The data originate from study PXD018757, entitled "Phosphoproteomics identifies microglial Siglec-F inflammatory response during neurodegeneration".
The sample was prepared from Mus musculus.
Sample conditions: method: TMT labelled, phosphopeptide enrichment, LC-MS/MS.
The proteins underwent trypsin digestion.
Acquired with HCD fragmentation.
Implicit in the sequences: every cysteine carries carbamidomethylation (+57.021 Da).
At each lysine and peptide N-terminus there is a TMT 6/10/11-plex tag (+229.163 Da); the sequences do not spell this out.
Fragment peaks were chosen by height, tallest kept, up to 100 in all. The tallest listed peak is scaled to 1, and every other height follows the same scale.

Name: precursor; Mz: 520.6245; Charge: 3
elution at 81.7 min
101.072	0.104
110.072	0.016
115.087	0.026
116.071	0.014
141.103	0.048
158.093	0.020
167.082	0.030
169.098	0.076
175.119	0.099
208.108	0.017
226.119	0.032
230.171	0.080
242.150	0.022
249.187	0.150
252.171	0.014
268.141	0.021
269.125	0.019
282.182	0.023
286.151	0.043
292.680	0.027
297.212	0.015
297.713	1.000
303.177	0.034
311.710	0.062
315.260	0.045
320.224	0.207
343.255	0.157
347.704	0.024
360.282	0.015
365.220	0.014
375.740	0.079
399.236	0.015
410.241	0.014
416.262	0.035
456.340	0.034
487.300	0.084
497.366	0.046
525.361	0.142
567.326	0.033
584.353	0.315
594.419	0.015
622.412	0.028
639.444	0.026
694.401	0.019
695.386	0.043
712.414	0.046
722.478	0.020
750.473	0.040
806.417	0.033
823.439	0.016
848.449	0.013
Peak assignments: 175.119 y(1) +R; 303.177 y(2) +Q; 416.262 y(3) +L; 487.300 y(4) +A; 584.353 y(5) +P; 292.680 y(5)^2; 712.414 y(6) +Q; 343.255 b(1) +L; 456.340 b(2) +L; 848.449 b(5) +S[+79.9663]PQ; 158.093 y(1)-17; 286.151 y(2)-17; 399.236 y(3)-17; 567.326 y(5)-17; 695.386 y(6)-17; 823.439 y(7)-17; 525.361 b(3)-98; 622.412 b(4)-98; 750.473 b(5)-98; 315.260 a(1); 282.182 PAL internal; 410.241 QPAL internal; 101.072 imm(Q); 230.171 tag ion
Best hit: LLS[+79.9663]PQQPALQR
Reliability: confident, 99%
Explained intensity: 42%; Organism: Mus musculus; Precursor neutral mass: 1558.852 Da; Order taken from the database: S3-Q5